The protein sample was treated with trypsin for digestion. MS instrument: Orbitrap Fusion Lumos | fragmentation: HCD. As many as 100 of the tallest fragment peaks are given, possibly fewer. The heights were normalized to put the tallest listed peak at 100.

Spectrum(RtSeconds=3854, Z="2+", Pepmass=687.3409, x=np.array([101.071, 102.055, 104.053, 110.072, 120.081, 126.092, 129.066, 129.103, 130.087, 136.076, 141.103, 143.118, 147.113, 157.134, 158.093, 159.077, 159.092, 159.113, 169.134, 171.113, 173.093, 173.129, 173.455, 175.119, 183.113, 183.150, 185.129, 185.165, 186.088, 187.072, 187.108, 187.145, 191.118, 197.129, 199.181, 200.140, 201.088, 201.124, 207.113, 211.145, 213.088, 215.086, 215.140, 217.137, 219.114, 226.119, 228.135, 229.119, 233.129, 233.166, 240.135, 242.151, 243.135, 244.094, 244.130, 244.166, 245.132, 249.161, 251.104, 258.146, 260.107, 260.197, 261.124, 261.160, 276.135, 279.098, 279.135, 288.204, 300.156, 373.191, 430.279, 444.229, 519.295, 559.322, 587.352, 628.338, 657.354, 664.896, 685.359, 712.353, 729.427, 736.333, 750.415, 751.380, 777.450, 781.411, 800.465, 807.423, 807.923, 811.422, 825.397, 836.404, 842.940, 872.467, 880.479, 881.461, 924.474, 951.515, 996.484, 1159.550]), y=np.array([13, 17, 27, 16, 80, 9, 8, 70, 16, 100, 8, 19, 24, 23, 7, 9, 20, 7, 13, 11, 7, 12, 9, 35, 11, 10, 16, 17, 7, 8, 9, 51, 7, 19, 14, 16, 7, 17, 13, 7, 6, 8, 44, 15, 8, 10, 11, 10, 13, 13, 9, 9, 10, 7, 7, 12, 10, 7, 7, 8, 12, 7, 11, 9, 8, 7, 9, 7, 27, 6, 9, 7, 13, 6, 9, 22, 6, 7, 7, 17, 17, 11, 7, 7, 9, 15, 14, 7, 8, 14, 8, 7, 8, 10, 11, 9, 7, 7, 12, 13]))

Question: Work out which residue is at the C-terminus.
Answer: Arginine, written R.

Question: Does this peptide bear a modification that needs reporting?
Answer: No, nothing to report.

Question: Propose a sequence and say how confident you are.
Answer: {"TLYDMYELGIR": "near certain"}

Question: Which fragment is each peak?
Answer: Imm-E at 102.06; Imm-M at 104.05; Imm-Y at 136.08; y1-NH3 at 158.09; y1 at 175.12; a2 at 187.15; b2-H2O at 197.13; b2 at 215.14; y2 at 288.20; internal ELG at 300.16; y5 at 587.35; y6 at 750.42; y7 at 881.46; y8 at 996.48; y9 at 1159.55

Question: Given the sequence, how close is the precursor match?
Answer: Referenced to the computed m/z of 687.3421, the error is -1.8 ppm.

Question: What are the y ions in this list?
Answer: y1, y2, y5, y6, y7, y8 and y9.

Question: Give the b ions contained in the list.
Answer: b2.